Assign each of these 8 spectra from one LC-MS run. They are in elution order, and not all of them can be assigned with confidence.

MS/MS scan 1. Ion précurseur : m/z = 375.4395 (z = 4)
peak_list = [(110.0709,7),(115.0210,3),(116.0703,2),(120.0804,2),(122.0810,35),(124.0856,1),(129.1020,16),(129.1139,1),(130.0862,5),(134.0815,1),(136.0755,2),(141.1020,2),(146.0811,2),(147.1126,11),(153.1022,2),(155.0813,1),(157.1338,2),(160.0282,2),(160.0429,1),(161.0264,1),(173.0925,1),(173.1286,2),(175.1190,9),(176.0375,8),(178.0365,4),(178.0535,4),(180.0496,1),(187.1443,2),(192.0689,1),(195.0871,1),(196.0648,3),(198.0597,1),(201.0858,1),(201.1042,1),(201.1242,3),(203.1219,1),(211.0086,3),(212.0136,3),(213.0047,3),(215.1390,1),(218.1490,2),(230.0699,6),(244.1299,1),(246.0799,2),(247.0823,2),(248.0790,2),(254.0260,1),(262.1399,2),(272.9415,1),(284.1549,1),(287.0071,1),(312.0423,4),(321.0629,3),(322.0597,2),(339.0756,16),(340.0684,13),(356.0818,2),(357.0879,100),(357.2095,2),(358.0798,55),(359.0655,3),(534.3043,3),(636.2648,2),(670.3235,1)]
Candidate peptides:
#1 APMVGHHVSHANNK (prob. 60%)
Fragment matches: [(147.1126, "y_1"), (670.3235, "y_6"), (129.1020, "y_1-H2O"), (130.0862, "y_1-NH3"), (244.1299, "y_2-NH3"), (141.1020, "a_2"), (110.0709, "H immonium")]

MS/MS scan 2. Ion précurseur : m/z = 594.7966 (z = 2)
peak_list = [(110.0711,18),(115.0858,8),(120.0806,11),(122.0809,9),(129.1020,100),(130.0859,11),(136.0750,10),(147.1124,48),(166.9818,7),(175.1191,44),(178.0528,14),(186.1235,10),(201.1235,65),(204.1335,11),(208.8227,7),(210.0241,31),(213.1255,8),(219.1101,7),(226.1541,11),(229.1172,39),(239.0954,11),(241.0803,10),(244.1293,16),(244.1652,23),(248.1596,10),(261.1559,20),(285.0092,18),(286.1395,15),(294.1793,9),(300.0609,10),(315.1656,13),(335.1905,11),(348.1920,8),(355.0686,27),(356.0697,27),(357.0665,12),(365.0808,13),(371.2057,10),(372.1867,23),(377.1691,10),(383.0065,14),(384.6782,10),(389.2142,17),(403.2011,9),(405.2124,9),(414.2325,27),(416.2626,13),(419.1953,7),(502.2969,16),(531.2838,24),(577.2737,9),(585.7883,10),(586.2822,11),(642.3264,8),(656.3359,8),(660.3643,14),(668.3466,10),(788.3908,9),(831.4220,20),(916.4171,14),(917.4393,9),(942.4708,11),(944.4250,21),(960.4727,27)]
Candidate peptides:
#1 VEEGNSAIQNK (prob. 99%)
Precursor error: +0.4 ppm | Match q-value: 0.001 | Residues whose order the peaks leave open: V1-E2, G4-N5, S6-A7
Fragment matches: [(147.1124, "y_1"), (261.1559, "y_2"), (389.2142, "y_3"), (502.2969, "y_4"), (660.3643, "y_6"), (831.4220, "y_8"), (960.4727, "y_9"), (229.1172, "b_2"), (129.1020, "y_1-H2O"), (130.0859, "y_1-NH3"), (244.1293, "y_2-NH3"), (371.2057, "y_3-H2O"), (372.1867, "y_3-NH3"), (942.4708, "y_9-H2O"), (201.1235, "a_2"), (585.7883, "parent-H2O++"), (586.2822, "parent-NH3++")]

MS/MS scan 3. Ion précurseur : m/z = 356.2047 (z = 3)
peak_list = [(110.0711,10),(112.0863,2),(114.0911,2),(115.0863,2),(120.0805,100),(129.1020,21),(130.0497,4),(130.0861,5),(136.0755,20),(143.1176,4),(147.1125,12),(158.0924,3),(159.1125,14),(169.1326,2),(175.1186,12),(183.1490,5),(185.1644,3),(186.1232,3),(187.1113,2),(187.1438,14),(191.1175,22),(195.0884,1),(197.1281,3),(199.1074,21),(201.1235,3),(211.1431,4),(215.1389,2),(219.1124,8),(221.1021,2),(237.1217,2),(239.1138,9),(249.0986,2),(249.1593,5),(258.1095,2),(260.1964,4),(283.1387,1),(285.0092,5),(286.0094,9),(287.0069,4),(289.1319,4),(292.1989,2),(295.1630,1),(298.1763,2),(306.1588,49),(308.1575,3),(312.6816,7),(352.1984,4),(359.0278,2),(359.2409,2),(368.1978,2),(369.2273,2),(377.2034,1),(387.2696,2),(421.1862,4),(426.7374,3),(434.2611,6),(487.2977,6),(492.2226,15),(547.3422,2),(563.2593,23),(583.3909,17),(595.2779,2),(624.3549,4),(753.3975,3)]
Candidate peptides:
#1 TLVEHQLAR (prob. 90%)
Precursor error: -0.8 ppm | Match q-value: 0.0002 | Residues whose order the peaks leave open: T1-L2, L7-A8
Fragment matches: [(175.1186, "y_1"), (359.2409, "y_3"), (487.2977, "y_4"), (624.3549, "y_5"), (312.6816, "y_5++"), (753.3975, "y_6"), (377.2034, "y_6++"), (426.7374, "y_7++"), (215.1389, "b_2"), (158.0924, "y_1-NH3"), (368.1978, "y_6-H2O++"), (197.1281, "b_2-H2O"), (187.1438, "a_2"), (110.0711, "H immonium"), (112.0863, "R-NH3 immonium")]

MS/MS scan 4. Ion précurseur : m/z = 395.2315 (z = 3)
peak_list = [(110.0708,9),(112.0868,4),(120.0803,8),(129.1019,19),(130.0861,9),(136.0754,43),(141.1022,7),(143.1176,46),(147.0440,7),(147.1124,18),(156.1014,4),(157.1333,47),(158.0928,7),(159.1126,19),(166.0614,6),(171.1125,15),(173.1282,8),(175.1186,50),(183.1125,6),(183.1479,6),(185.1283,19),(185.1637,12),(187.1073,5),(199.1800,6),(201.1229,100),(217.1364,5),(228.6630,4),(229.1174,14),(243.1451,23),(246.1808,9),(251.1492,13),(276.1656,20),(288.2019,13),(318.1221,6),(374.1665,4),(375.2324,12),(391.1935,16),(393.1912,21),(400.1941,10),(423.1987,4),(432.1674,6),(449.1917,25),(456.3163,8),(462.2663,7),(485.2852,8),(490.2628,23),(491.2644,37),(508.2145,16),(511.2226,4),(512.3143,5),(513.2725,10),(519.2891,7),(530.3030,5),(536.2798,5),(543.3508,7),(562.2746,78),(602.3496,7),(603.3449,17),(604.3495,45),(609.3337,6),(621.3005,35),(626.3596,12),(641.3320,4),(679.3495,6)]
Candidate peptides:
#1 GREGLQSPIVK (prob. 90%)
Precursor error: +0.5 ppm | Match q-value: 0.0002 | Residues whose order the peaks leave open: G1-G4, P8-I9
Fragment matches: [(147.1124, "y_1"), (246.1808, "y_2"), (456.3163, "y_4"), (228.6630, "y_4++"), (543.3508, "y_5"), (400.1941, "b_4"), (513.2725, "b_5"), (641.3320, "b_6"), (519.2891, "b_10++"), (129.1019, "y_1-H2O"), (130.0861, "y_1-NH3"), (485.2852, "a_5"), (112.0868, "R-NH3 immonium")]

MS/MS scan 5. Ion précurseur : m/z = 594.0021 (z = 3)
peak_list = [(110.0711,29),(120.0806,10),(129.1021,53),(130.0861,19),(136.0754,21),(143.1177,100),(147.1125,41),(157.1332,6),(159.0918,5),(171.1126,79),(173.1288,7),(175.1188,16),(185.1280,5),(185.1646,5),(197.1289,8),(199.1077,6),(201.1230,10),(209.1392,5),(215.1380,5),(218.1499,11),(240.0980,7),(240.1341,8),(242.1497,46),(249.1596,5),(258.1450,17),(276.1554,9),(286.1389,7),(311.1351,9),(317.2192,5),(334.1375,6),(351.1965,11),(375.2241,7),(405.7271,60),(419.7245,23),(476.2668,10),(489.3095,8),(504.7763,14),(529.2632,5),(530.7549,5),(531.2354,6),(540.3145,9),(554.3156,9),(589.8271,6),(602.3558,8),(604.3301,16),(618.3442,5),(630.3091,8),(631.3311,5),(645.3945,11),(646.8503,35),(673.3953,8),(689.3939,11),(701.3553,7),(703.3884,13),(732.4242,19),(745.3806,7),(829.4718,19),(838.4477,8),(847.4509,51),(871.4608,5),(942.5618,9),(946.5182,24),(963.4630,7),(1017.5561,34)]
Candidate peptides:
#1 HVRPNPHLGVAGGIVEK (prob. 99%)
Precursor error: -3.3 ppm | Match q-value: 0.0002 | Residues whose order the peaks leave open: H1-N5
Fragment matches: [(147.1125, "y_1"), (276.1554, "y_2"), (375.2241, "y_3"), (602.3558, "y_6"), (673.3953, "y_7"), (829.4718, "y_9"), (942.5618, "y_10"), (540.3145, "y_11++"), (604.3301, "b_5"), (351.1965, "b_6++"), (838.4477, "b_7"), (419.7245, "b_7++"), (476.2668, "b_8++"), (504.7763, "b_9++"), (554.3156, "b_10++"), (589.8271, "b_11++"), (618.3442, "b_12++"), (646.8503, "b_13++"), (703.3884, "b_14++"), (129.1021, "y_1-H2O"), (130.0861, "y_1-NH3"), (258.1450, "y_2-H2O"), (209.1392, "a_2"), (110.0711, "H immonium")]

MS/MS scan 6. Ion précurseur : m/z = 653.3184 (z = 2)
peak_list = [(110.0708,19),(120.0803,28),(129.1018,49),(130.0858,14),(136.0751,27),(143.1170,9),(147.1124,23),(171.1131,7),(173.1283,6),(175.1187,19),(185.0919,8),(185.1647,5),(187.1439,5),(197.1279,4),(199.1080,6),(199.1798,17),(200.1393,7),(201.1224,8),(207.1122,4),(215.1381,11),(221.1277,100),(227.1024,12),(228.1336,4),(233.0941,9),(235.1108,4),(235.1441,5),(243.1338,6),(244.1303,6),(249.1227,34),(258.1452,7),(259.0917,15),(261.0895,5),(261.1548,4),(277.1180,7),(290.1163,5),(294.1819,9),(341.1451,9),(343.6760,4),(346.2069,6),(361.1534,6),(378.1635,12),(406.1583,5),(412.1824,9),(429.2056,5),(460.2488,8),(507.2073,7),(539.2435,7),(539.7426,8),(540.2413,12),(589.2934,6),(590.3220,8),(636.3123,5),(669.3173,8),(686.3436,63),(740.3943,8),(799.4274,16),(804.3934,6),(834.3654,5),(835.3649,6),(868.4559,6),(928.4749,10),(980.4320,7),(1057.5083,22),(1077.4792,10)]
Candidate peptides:
#1 TFEELPENAQK (prob. 99%)
Precursor error: -2.0 ppm | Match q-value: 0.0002 | Residues whose order the peaks leave open: T1-F2, A9-Q10
Fragment matches: [(147.1124, "y_1"), (346.2069, "y_3"), (460.2488, "y_4"), (589.2934, "y_5"), (686.3436, "y_6"), (343.6760, "y_6++"), (799.4274, "y_7"), (928.4749, "y_8"), (1057.5083, "y_9"), (249.1227, "b_2"), (378.1635, "b_3"), (507.2073, "b_4"), (129.1018, "y_1-H2O"), (130.0858, "y_1-NH3"), (258.1452, "y_2-NH3"), (669.3173, "y_6-NH3"), (221.1277, "a_2"), (199.1080, "internal PE-CO"), (215.1381, "internal EL-CO"), (227.1024, "internal PE"), (243.1338, "internal EL"), (259.0917, "internal EE"), (277.1180, "internal FE"), (341.1451, "internal PEN"), (406.1583, "internal FEE"), (412.1824, "internal PENA"), (540.2413, "internal PENAQ"), (120.0803, "F immonium")]

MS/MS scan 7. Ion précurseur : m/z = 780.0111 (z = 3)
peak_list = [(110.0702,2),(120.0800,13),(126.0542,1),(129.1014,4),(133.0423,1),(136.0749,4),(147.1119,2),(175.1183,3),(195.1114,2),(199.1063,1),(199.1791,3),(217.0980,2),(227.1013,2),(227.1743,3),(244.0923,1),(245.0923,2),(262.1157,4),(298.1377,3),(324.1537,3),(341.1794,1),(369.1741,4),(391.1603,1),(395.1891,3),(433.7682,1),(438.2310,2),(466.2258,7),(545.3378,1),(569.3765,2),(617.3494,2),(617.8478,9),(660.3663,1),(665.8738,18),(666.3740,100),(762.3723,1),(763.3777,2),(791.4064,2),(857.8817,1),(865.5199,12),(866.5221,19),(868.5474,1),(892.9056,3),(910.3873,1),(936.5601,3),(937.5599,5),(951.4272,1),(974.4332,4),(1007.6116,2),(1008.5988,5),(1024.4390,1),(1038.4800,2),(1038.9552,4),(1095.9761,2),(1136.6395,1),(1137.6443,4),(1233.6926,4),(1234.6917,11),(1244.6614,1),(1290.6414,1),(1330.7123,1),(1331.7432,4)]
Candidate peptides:
#1 FNEYAGRGEFESC(+57.02)MDELRK (prob. 90%)
Precursor error: -1.7 ppm | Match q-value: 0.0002 | Residues whose order the peaks leave open: A5-E9, F10-E11, E16-R18
Fragment matches: [(147.1119, "y_1"), (545.3378, "y_4"), (660.3663, "y_5"), (791.4064, "y_6"), (951.4272, "y_7"), (1038.4800, "y_8"), (892.9056, "y_15++"), (974.4332, "y_16++"), (1038.9552, "y_17++"), (1095.9761, "y_18++"), (262.1157, "b_2"), (391.1603, "b_3"), (1024.4390, "b_9"), (129.1014, "y_1-H2O"), (245.0923, "b_2-NH3"), (120.0800, "F immonium"), (133.0423, "C(cam) immonium"), (136.0749, "Y immonium")]
Likely co-fragmented peptide: LLPPEAAPAQPILAR (2+, m/z 778.96): y_1 175.1183, b_2 227.1743, y_5 569.3765, y_8 865.5199, y_9 936.5601, y_11 1136.6395, y_12 1233.6926

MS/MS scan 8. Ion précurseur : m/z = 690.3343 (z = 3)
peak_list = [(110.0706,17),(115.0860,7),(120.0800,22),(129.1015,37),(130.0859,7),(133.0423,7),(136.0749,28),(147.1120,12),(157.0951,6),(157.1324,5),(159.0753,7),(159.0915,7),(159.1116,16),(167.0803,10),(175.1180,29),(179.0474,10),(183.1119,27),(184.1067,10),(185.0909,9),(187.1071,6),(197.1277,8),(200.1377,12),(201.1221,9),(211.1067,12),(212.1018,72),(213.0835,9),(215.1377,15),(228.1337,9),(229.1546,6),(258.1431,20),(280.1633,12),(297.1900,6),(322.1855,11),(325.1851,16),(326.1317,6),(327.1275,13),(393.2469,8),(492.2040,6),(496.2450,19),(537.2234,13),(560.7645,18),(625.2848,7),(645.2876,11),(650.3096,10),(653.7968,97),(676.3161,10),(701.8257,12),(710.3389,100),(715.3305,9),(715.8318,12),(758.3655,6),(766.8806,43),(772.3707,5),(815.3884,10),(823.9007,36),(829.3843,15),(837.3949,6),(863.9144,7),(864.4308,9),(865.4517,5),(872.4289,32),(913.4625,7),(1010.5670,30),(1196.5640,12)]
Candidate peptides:
#1 (-17.03)-QVDPNIIGEEHYSIC(+57.02)RR (prob. 99%)
Precursor error: +0.7 ppm | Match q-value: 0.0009 | Residues whose order the peaks leave open: Q1-V2, H11-R16
Fragment matches: [(175.1180, "y_1"), (496.2450, "y_7++"), (560.7645, "y_8++"), (625.2848, "y_9++"), (653.7968, "y_10++"), (710.3389, "y_11++"), (766.8806, "y_12++"), (823.9007, "y_13++"), (872.4289, "y_14++"), (211.1067, "b_2"), (326.1317, "b_3"), (537.2234, "b_5"), (650.3096, "b_6"), (837.3949, "y_6-NH3"), (645.2876, "y_10-NH3++"), (701.8257, "y_11-NH3++"), (758.3655, "y_12-NH3++"), (815.3884, "y_13-NH3++"), (863.9144, "y_14-NH3++"), (183.1119, "a_2"), (184.1067, "internal PN-CO"), (185.0909, "internal DP-CO"), (200.1377, "internal NI-CO"), (201.1221, "internal SI"), (212.1018, "internal PN"), (213.0835, "internal DP"), (228.1337, "internal NI"), (325.1851, "internal PNI"), (327.1275, "internal DPN"), (110.0706, "H immonium"), (133.0423, "C(cam) immonium"), (136.0749, "Y immonium")]

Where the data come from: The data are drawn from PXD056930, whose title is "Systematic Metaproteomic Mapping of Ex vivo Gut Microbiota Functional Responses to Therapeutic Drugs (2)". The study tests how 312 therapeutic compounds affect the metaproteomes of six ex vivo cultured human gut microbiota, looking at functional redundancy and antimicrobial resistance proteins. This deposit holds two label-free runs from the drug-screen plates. The sample: organism: human gut metagenome; material: feces (ex vivo cultured gut microbiota). The enzyme used for digestion was trypsin. MS/MS on Orbitrap Exploris 480, fragmentation by HCD.